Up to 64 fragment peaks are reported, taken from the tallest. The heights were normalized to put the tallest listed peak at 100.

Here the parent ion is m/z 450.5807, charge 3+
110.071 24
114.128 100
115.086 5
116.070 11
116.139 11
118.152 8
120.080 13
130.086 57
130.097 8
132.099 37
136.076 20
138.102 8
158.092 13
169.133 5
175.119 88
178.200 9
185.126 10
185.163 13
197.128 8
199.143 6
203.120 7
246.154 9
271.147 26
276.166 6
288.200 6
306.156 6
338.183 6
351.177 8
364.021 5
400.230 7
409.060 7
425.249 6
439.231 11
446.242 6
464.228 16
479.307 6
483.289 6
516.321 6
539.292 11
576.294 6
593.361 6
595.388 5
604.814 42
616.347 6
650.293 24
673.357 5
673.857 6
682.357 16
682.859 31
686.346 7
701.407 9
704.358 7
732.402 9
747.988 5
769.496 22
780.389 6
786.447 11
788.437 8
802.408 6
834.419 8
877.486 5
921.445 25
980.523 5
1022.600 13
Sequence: (+28.03)-LMK(+28.03)SAIGEGMTR
Chance of being right: 90%
PTMs: dimethylation on the N-terminus and dimethylation on K3
Precursor mass error: -0.3 ppm
Bond coverage: 8 of 11
Ions assigned:
- 114.128: a1
- 158.092: y1-NH3
- 175.119: y1
- 276.166: y2
- 446.242: internal MK(+28.03)SA
- 464.228: y4
- 516.321: b4
- 539.292: y10^2
- 604.814: y11^2
- 650.293: y6
- 834.419: y8
- 921.445: y9

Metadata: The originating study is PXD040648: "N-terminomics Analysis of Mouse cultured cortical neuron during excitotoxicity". The biological material was derived from Mus musculus. Recorded for this sample: strain: C57BL/6; material: primary cortical neurons (embryonic, 7 days in vitro); medium: neurobasal medium with B27; extract: N-terminal peptide enrichment (TAILS); fraction: fraction 2. The sample was digested using trypsin. The mass spectrometer used was LTQ Orbitrap, with HCD as the fragmentation method.